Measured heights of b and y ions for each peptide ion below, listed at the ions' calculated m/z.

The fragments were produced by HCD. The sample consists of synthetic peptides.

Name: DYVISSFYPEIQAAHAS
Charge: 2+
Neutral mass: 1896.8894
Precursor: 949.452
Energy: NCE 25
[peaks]
279.098, 41 (b2)
314.146, 4 (y3)
378.166, 81 (b3)
385.183, 3 (y4)
456.220, 8 (y5)
462.233, 2 (y9 2+)
491.250, 19 (b4)
578.282, 10 (b5)
584.279, 9 (y6)
665.314, 4 (b6)
697.363, 6 (y7)
704.331, 2 (y13 2+)
760.873, 4 (y14 2+)
810.407, 2 (y15 2+)
812.383, 5 (b7)
826.405, 3 (y8)
923.458, 100 (y9)
975.446, 8 (b8)
1086.521, 46 (y10)
1233.590, 19 (y11)
1320.622, 16 (y12)
1407.654, 23 (y13)
1520.738, 2 (y14)
//

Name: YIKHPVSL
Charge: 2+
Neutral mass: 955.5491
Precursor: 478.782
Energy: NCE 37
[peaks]
110.071, 35 (immonium H)
132.102, 66 (y1)
219.134, 100 (y2)
271.658, 6 (b4 2+)
277.155, 20 (b2)
318.202, 6 (y3)
320.184, 9 (b5 2+)
369.719, 3 (b6 2+)
397.250, 13 (y7 2+)
405.250, 10 (b3)
413.235, 1 (b7 2+)
415.255, 66 (y4)
542.309, 36 (b4)
552.314, 13 (y5)
639.361, 14 (b5)
680.409, 23 (y6)
738.430, 6 (b6)
793.493, 6 (y7)
//

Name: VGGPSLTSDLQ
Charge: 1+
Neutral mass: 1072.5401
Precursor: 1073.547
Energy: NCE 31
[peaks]
147.076, 30 (y1)
260.160, 34 (y2)
311.171, 12 (b4)
375.187, 13 (y3)
398.203, 25 (b5)
462.219, 13 (y4)
511.287, 65 (b6)
563.267, 38 (y5)
612.335, 29 (b7)
676.351, 12 (y6)
699.367, 14 (b8)
814.394, 100 (b9)
860.436, 44 (y8)
917.457, 37 (y9)
927.478, 31 (b10)
//

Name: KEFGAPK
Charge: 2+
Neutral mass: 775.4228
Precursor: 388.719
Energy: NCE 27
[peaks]
147.113, 25 (y1)
244.166, 100 (y2)
258.145, 7 (b2)
372.224, 9 (y4)
519.293, 71 (y5)
533.272, 41 (b5)
630.325, 22 (b6)
648.335, 94 (y6)
//

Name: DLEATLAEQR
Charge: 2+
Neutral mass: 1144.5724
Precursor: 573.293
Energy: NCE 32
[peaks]
175.119, 15 (y1)
229.118, 78 (b2)
303.178, 32 (y2)
308.674, 2 (y5 2+)
358.161, 44 (b3)
429.198, 11 (b4)
432.220, 27 (y3)
503.257, 85 (y4)
530.246, 6 (b5)
616.341, 57 (y5)
714.367, 2 (b7)
717.389, 86 (y6)
788.426, 100 (y7)
917.469, 69 (y8)
//

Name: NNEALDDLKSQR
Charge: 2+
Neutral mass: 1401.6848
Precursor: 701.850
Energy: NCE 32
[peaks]
175.119, 15 (y1)
229.093, 72 (b2)
303.178, 9 (y2)
358.136, 55 (b3)
373.711, 4 (y6 2+)
390.210, 50 (y3)
429.173, 25 (b4)
431.225, 9 (y7 2+)
487.767, 11 (y8 2+)
518.305, 24 (y4)
523.285, 16 (y9 2+)
542.257, 5 (b5)
587.807, 16 (y10 2+)
614.794, 3 (b11 2+)
631.389, 59 (y5)
644.828, 22 (y11 2+)
746.416, 51 (y6)
772.311, 4 (b7)
861.442, 94 (y7)
974.527, 94 (y8)
1045.564, 100 (y9)
1174.606, 40 (y10)
1288.649, 3 (y11)
//

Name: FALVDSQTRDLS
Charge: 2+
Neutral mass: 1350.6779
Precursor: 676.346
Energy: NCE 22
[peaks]
219.113, 56 (b2)
219.134, 7 (y2)
332.197, 73 (b3)
334.161, 6 (y3)
431.265, 37 (b4)
490.262, 11 (y4)
509.769, 3 (b9 2+)
510.751, 3 (y9 2+)
546.292, 17 (b5)
567.283, 100 (b10 2+)
591.310, 19 (y5)
602.812, 4 (y11 2+)
623.825, 64 (b11 2+)
633.324, 5 (b6)
719.368, 11 (y6)
761.383, 6 (b7)
806.400, 28 (y7)
862.430, 4 (b8)
921.427, 97 (y8)
1018.532, 8 (b9)
1020.496, 51 (y9)
1133.580, 41 (y10)
1204.617, 4 (y11)
//

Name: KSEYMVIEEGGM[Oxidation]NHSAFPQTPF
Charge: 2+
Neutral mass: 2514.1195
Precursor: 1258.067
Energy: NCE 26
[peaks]
216.134, 2 (b2)
263.139, 19 (y2)
345.177, 4 (b3)
364.187, 23 (y3)
508.240, 5 (b4)
589.298, 100 (y5)
639.281, 10 (b5)
736.366, 19 (y6)
738.349, 23 (b6)
851.433, 23 (b7)
890.387, 7 (b16 2+)
894.436, 3 (y8)
963.922, 29 (b17 2+)
980.476, 12 (b8)
1012.448, 4 (b18 2+)
1031.495, 4 (y9)
1076.477, 31 (b19 2+)
1085.982, 11 (y19 2+)
1109.518, 16 (b9)
1127.001, 95 (b20 2+)
1166.540, 5 (b10)
1175.528, 6 (b21 2+)
1194.020, 2 (y21 2+)
1406.616, 4 (y13)
//

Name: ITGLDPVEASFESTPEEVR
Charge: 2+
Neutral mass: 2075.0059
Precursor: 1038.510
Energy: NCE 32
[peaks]
175.119, 29 (y1)
215.139, 40 (b2)
272.160, 22 (b3)
500.271, 31 (b5)
629.325, 77 (y5)
730.373, 20 (y6)
788.878, 18 (y14 2+)
817.405, 44 (y7)
896.472, 11 (b9)
946.448, 35 (y8)
1093.516, 40 (y9)
1180.548, 74 (y10)
1251.585, 82 (y11)
1380.628, 65 (y12)
1479.696, 15 (y13)
1576.749, 100 (y14)
1691.776, 29 (y15)
//

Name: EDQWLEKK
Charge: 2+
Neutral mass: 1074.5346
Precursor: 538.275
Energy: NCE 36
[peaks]
147.113, 52 (y1)
245.077, 11 (b2)
275.208, 100 (y2)
352.211, 2 (y5 2+)
373.135, 27 (b3)
404.250, 51 (y3)
416.240, 6 (y6 2+)
473.753, 8 (y7 2+)
517.334, 74 (y4)
559.215, 8 (b4)
672.299, 3 (b5)
703.414, 61 (y5)
831.472, 10 (y6)
929.436, 3 (b7)
946.499, 8 (y7)
//

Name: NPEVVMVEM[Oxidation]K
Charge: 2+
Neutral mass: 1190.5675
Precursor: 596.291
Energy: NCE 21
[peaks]
147.113, 6 (y1)
212.103, 26 (b2)
294.148, 13 (y2)
341.146, 23 (b3)
423.191, 35 (y3)
440.214, 42 (b4)
490.743, 7 (y8 2+)
522.259, 34 (y4)
539.270, 100 (y9 2+)
653.300, 55 (y5)
670.323, 11 (b6)
752.368, 81 (y6)
769.391, 10 (b7)
851.437, 38 (y7)
898.434, 5 (b8)
980.479, 16 (y8)
1045.469, 3 (b9)
//

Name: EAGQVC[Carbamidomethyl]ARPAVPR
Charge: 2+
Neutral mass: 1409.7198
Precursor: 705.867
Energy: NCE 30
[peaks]
175.119, 24 (y1)
272.172, 35 (y2)
383.738, 4 (y7 2+)
386.167, 10 (b4)
463.753, 4 (y8 2+)
485.235, 6 (b5)
539.330, 53 (y5)
577.317, 4 (y10 2+)
605.827, 11 (y11 2+)
641.346, 100 (y12 2+)
872.404, 26 (b8)
1040.494, 5 (b10)
1139.563, 45 (b11)
1236.615, 11 (b12)
//

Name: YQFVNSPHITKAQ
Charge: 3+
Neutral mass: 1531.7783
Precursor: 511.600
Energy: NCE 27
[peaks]
147.076, 9 (y1)
218.114, 6 (y2)
292.129, 43 (b2)
346.208, 3 (y3)
349.203, 3 (y6 2+)
397.730, 6 (y7 2+)
439.198, 3 (b3)
441.246, 4 (y8 2+)
447.256, 7 (y4)
498.267, 17 (y9 2+)
547.801, 20 (y10 2+)
560.340, 4 (y5)
621.336, 100 (y11 2+)
685.365, 6 (y12 2+)
697.399, 2 (y6)
794.452, 7 (y7)
881.484, 2 (y8)
995.527, 4 (y9)
//

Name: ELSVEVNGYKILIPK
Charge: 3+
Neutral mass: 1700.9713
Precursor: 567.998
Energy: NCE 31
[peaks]
147.113, 6 (y1)
243.134, 10 (b2)
244.166, 100 (y2)
330.166, 1 (b3)
357.250, 7 (y3)
466.302, 3 (y8 2+)
470.334, 2 (y4)
523.324, 16 (y9 2+)
572.858, 26 (y10 2+)
583.418, 3 (y5)
637.379, 80 (y11 2+)
686.914, 17 (y12 2+)
711.513, 3 (y6)
730.430, 34 (y13 2+)
786.972, 1 (y14 2+)
874.576, 2 (y7)
931.598, 4 (y8)
1045.641, 7 (y9)
1144.709, 2 (y10)
1273.751, 2 (y11)
//